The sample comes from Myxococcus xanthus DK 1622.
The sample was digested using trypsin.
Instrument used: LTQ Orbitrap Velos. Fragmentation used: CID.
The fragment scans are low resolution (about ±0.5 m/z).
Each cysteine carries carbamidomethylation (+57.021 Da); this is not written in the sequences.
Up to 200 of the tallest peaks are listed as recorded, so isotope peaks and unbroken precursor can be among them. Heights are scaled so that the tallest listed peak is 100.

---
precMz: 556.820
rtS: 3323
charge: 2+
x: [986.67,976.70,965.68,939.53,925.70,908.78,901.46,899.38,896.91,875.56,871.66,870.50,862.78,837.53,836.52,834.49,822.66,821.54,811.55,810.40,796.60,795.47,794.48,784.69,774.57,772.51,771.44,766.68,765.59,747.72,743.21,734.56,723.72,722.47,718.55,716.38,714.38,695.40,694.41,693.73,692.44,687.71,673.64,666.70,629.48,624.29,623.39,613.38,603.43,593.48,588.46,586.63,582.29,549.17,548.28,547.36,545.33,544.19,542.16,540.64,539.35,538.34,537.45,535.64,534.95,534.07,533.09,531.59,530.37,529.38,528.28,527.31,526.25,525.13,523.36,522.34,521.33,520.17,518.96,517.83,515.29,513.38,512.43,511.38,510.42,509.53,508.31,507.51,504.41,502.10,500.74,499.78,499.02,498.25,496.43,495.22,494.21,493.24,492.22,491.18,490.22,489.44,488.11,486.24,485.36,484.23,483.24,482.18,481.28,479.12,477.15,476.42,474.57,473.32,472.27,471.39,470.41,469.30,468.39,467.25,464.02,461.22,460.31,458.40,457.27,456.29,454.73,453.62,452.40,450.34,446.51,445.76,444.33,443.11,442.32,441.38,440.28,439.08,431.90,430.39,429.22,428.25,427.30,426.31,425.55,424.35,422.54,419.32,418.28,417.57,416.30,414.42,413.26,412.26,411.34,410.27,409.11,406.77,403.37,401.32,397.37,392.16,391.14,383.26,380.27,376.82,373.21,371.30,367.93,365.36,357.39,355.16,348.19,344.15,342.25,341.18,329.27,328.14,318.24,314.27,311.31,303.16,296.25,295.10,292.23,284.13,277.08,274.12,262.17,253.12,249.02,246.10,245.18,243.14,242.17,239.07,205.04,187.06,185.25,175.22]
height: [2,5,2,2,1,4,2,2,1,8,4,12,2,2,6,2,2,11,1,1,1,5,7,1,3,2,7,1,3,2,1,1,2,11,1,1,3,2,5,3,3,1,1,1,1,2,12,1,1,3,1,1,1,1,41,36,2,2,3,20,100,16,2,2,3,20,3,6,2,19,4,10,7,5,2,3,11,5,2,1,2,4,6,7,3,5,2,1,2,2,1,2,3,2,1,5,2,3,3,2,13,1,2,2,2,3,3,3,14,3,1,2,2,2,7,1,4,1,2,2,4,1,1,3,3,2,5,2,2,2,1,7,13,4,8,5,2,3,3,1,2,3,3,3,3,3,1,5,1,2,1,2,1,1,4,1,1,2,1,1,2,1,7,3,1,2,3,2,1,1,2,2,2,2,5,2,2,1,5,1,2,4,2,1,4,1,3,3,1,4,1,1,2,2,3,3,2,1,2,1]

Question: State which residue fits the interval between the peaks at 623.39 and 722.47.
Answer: The observed gap, 99.08, agrees with the residue mass of valine (V), 99.07.

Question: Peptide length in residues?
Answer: A total of 11 residues.

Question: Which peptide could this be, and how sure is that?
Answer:
1) NKVPAIVVSAD - 99%

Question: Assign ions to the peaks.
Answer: y3-H2O (274.12), b3 (342.25), y4-H2O (373.21), y4 (391.14), y4 iso1 (392.16), y5-H2O (472.27), y5-H2O iso1 (473.32), b10-H2O(2+) (481.28), y5 (490.22), y5 iso1 (491.18), b5-NH3 (493.24), precursor-H2O(2+) (548.28), b6 (623.39), b6 iso1 (624.29), b7 (722.47), y8 (771.44), y8 iso1 (772.51), b8 (821.54), b8 iso1 (822.66), y9 (870.50), y9 iso1 (871.66)

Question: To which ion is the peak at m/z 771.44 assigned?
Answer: m/z: 771.44 | Ion: y8 | Description: the last 8 residues (PAIVVSAD), charge 1+

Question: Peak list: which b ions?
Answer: b3, b6, b7 and b8.